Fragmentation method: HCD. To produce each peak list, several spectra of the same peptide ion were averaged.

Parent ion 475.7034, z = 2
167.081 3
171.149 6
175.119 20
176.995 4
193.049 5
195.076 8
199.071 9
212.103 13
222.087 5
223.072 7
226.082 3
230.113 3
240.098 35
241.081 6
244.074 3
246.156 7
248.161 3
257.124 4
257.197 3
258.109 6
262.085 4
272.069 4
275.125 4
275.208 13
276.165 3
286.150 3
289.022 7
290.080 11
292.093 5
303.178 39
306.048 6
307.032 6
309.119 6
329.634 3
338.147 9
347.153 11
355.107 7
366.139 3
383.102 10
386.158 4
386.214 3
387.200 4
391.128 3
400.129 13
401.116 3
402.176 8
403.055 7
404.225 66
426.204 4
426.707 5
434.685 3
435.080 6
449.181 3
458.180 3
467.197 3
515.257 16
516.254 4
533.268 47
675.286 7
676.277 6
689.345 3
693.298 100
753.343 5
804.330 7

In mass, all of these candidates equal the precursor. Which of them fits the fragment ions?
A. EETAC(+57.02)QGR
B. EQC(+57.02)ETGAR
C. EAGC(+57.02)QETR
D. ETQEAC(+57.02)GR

B

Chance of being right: 0.99
Peaks accounted for: y1 175.119, a2 230.113, b2-H2O 240.098, b2-NH3 241.081, y2 246.156, b2 258.109, internal-C(+57.02)E-CO 262.085, internal-C(+57.02)E-H2O 272.069, y3-NH3 286.150, internal-C(+57.02)E 290.080, y3 303.178, y6-H2O++ 338.147, y6++ 347.153, y4-H2O 386.214, y4-NH3 387.200, internal-C(+57.02)ET 391.128, b3-H2O 400.129, b3-NH3 401.116, y7-H2O++ 402.176, y4 404.225, y5-H2O 515.257, y5-H2O isotope 516.254, y5 533.268, y6-H2O 675.286, y6-NH3 676.277, y6 693.298, y7-NH3 804.330